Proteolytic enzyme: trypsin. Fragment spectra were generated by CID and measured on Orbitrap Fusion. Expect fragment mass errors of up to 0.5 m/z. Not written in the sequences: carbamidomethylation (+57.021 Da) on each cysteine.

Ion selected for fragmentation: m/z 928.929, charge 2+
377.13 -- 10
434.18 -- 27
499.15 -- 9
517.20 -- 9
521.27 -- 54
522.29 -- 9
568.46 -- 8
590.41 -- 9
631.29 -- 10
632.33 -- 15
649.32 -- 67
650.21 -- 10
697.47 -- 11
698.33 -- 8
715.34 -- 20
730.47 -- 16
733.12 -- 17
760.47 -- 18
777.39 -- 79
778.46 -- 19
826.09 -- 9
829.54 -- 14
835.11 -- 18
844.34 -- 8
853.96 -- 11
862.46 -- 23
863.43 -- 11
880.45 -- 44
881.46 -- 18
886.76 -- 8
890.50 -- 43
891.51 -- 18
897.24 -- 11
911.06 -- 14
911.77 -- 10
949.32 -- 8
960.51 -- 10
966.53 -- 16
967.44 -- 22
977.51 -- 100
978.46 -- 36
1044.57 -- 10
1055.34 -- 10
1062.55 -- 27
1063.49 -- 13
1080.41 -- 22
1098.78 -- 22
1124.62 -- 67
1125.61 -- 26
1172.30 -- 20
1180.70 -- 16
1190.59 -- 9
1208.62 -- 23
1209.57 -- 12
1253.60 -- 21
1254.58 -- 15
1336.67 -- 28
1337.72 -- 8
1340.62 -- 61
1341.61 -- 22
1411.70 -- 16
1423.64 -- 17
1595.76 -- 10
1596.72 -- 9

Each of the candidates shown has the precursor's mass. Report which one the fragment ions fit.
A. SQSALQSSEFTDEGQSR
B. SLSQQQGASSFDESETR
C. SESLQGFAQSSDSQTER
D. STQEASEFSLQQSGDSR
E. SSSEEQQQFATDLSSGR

It is D, STQEASEFSLQQSGDSR. In terms of matched b and y ions, the counts are 2 for A, 0 for B, 1 for C, 21 for D and 3 for E.

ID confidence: confident
Interpreted peaks: y3+ (377.13); y4+ (434.18); b5-H2O+ (499.15); b5+ (517.20); y5+ (521.27); y5+ 13C (522.29); y6-H2O+ (631.29); y6-NH3+ (632.33); y6+ (649.32); y6+ 13C (650.21); b7-H2O+ (715.34); y7+ (777.39); y7+ 13C (778.46); y15++ (835.11); b8-H2O+ (862.46); b8-H2O+ 13C (863.43); b8+ (880.45); b8+ 13C (881.46); y8+ (890.50); y8+ 13C (891.51); y9-NH3+ (960.51); b9+ (967.44); y9+ (977.51); y9+ 13C (978.46); b10-H2O+ (1062.55); b10+ (1080.41); y10+ (1124.62); y10+ 13C (1125.61); b11-H2O+ (1190.59); b11+ (1208.62); b11+ 13C (1209.57); y11+ (1253.60); y11+ 13C (1254.58); b12+ (1336.67); b12+ 13C (1337.72); y12+ (1340.62); y12+ 13C (1341.61); y13+ (1411.70); b13+ (1423.64); b15+ (1595.76); b15+ 13C (1596.72)